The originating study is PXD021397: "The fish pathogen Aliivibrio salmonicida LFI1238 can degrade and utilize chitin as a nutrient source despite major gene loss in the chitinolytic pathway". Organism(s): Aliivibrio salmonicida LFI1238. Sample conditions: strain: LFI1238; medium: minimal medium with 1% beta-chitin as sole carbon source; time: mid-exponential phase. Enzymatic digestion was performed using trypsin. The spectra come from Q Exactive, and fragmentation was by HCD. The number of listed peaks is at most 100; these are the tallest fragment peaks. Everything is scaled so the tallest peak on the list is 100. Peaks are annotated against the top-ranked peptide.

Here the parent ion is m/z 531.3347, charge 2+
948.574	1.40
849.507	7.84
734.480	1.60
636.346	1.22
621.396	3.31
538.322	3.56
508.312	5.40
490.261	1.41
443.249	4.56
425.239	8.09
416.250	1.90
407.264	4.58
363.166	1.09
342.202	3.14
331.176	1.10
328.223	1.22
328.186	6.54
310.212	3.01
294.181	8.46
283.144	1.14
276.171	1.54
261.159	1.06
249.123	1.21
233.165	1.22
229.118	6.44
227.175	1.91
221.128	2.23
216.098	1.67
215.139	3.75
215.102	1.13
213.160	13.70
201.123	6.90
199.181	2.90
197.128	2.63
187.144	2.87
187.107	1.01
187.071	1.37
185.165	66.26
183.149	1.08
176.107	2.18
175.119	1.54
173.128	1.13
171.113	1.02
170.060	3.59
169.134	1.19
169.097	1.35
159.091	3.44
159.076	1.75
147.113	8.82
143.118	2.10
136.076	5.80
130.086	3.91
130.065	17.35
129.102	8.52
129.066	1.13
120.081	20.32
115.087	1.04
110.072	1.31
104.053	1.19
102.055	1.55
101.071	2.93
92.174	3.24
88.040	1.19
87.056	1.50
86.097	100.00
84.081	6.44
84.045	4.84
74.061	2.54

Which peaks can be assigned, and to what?
y1 = 147.11, y2 = 294.18, y3 = 407.26, y4 = 508.31, y5 = 621.40, y6 = 734.48, y7 = 849.51, y8 = 948.57, b2 = 213.16, b3 = 328.19, y1-H2O = 129.10, y1-NH3 = 130.09, y2-H2O = 276.17, y7-H2O^2 = 416.25, a2 = 185.17, internal VD-CO = 187.11, internal LT-CO = 187.14, internal LT-H2O = 197.13, internal IL-CO = 199.18, internal DI-CO = 201.12, internal VD = 215.10, internal LT = 215.14, internal IL = 227.18, internal DI = 229.12, internal LF-CO = 233.17, internal LF = 261.16, internal ILT-H2O = 310.21, internal ILT = 328.22, internal DIL = 342.20, internal DILT = 443.25, immonium T = 74.06, immonium K-NH3 = 84.08, immonium L/I = 86.10, immonium D = 88.04, immonium F = 120.08

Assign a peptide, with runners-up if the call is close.
LVDILTLFK (confidence 0.99)

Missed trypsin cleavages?
No missed cleavages.

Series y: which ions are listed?
y1, y2, y3, y4, y5, y6, y7 and y8.

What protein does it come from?
Protein phosphatase CheZ (cheZ, B6EJB8), residues 184 to 192.